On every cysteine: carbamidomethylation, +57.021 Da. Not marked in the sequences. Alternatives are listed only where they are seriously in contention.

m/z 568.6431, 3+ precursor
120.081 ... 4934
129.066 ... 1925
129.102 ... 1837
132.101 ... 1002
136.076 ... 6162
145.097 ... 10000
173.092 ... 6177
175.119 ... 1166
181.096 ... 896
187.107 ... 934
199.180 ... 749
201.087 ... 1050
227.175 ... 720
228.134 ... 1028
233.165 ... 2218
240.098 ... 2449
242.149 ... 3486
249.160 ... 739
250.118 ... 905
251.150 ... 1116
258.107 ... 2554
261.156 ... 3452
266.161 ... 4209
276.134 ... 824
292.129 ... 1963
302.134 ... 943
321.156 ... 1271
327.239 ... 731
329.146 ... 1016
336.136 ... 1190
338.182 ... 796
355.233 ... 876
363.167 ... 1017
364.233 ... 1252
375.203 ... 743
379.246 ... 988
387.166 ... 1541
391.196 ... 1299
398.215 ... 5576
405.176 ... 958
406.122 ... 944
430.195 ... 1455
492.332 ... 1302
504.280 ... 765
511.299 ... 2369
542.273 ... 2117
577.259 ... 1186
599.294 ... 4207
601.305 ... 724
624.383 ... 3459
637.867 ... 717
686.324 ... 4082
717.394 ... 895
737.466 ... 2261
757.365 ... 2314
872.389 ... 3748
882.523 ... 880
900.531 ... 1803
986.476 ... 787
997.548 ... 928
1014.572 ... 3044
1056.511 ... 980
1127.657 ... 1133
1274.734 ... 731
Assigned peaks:
m/z 120.081: Imm-F
m/z 136.076: Imm-Y
m/z 145.097: a2
m/z 173.092: b2
m/z 199.180: internal LL-CO
m/z 201.087: internal AE
m/z 227.175: internal LL
m/z 228.134: internal IN
m/z 240.098: internal EQ-H2O
m/z 251.150: internal IH
m/z 258.107: internal EQ
m/z 261.156: y2
m/z 266.161: internal HK
m/z 276.134: internal QF
m/z 302.134: b3
m/z 329.146: internal AEQ
m/z 364.233: internal LIH
m/z 375.203: internal FIN
m/z 379.246: internal IHK
m/z 387.166: internal EQF-H2O
m/z 391.196: internal INY
m/z 398.215: y3
m/z 405.176: internal EQF
m/z 430.195: b4
m/z 492.332: internal LIHK
m/z 504.280: internal INYL
m/z 511.299: y4
m/z 577.259: b5
m/z 624.383: y5
m/z 637.867: y10 2+
m/z 737.466: y6
m/z 900.531: y7
m/z 997.548: y8-NH3
m/z 1014.572: y8
m/z 1127.657: y9
m/z 1274.734: y10
Plausible peptides:
#1 TAEQFINYLLIHKN | 0.99
Modified residues: none; Theoretical neutral mass: 1702.9043 Da; Mass error: +1.9 ppm; Backbone bonds with an ion: 11 of 13; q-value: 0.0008; Protein: Uncharacterized protein (HMP0721_0506, E6MET4); Protein positions: 412-425; Protein's organism: Pseudoramibacter alactolyticus; Residues whose order the peaks leave open: T1-A2, K13-N14

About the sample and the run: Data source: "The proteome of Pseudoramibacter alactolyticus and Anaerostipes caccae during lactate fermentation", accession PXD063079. Species listed for the study: Anaerostipes caccae and Pseudoramibacter alactolyticus. Sample details: material: cells; time: mid-exponential phase. Digestion was done with trypsin. Instrument: Q Exactive (fragmentation by HCD).